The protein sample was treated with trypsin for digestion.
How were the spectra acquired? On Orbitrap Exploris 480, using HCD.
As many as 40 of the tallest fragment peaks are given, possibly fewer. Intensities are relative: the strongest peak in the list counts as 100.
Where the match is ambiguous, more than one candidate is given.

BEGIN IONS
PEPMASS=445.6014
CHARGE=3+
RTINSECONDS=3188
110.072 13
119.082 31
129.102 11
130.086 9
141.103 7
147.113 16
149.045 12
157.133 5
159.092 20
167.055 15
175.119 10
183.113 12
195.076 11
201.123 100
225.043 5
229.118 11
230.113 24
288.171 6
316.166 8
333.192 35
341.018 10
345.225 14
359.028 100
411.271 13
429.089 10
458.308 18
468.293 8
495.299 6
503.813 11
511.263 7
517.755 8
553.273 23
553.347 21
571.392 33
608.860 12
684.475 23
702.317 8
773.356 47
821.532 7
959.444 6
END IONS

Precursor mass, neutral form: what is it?
By the relation M = (m/z − 1.00728) × 3, M is 1333.782 Da.

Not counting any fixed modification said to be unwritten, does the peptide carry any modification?
No, there is none to report.

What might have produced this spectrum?
TQVANHLLIGIR (confidence 99%)

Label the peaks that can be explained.
y1 +R 175.12 | y3 +GI 345.23 | y4 +I 458.31 | y5 +L 571.39 | y6 +L 684.48 | y7 +H 821.53 | y7^2 411.27 | y8^2 +N 468.29 | y9^2 +A 503.81 | y10^2 +V 553.35 | b2 +TQ 230.11 | y9-NH3^2 495.30 | y11-NH3^2 608.86 | immonium H 110.07

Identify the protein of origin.
AMP nucleosidase (amn, A1AZ24), residues 456 to 467.

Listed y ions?
y1, y3, y4, y5, y6, y7, y8, y9 and y10.